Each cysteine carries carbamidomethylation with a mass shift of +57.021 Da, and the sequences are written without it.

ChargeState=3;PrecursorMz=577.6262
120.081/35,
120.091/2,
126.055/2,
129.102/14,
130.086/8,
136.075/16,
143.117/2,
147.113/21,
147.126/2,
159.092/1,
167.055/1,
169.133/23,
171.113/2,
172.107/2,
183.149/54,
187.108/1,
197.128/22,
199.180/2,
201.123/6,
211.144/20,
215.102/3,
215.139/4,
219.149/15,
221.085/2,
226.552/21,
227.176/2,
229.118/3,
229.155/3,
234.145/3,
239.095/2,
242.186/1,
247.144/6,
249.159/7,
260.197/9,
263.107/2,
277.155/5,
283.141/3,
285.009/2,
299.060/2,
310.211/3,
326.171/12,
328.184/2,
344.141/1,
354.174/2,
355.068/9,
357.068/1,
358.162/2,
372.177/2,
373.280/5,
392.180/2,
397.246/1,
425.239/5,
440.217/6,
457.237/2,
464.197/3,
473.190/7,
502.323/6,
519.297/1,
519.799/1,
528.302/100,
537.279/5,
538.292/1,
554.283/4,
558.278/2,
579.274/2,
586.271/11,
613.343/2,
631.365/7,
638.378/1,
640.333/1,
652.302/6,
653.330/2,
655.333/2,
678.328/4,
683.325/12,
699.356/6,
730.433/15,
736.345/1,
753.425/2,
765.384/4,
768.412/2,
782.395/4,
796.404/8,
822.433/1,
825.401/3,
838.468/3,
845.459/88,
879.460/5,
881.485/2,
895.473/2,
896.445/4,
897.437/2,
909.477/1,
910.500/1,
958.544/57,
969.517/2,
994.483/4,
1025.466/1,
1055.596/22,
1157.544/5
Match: IYYIPGQAFTIDDSK (0.90)
PTMs: none | Elemental formula: C81H119N17O25 | Error: +0.3 ppm | Share of listed intensity explained: 16% | Bonds covered: 8 of 14 | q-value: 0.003 | Protein match: Transcriptional regulator with HTH domain and aminotransferase domain (Ferpe_0343, H9UAE1) | Protein's organism: Fervidobacterium pennivorans | Neutral mass: 1729.857 Da | Stretches of unproven order: I1-Y2, I4-Q7, T10-I11
Peak identities: immonium F 120.081 | y1-H2O+ 129.102 | y1-NH3+ 130.086 | immonium Y 136.075 | y1+ 147.113 | y2+ 234.145 | a2+ 249.159 | b2+ 277.155 | b3+ 440.217 | y4+ 464.197 | y6+ 678.328 | y7+ 825.401 | y8+ 896.445
Another precursor seems to contribute: VPIDVEEILK (2+, m/z 577.84): b2+ 197.128 | y2+ 260.197 | b3+ 310.211 | y3+ 373.280 | b4+ 425.239 | y4+ 502.323 | y5+ 631.365 | y6+ 730.433 | b7+ 782.395 | y7+ 845.459 | b8+ 895.473 | y8+ 958.544 | y9+ 1055.596

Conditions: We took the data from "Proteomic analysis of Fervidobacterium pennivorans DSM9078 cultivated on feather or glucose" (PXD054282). The specimen is from Fervidobacterium pennivorans DSM 9078. Sample conditions: strain: DSM 9078; genome: CP003260. Enzyme used for proteolysis: trypsin. Analysis was carried out on Orbitrap Exploris 480.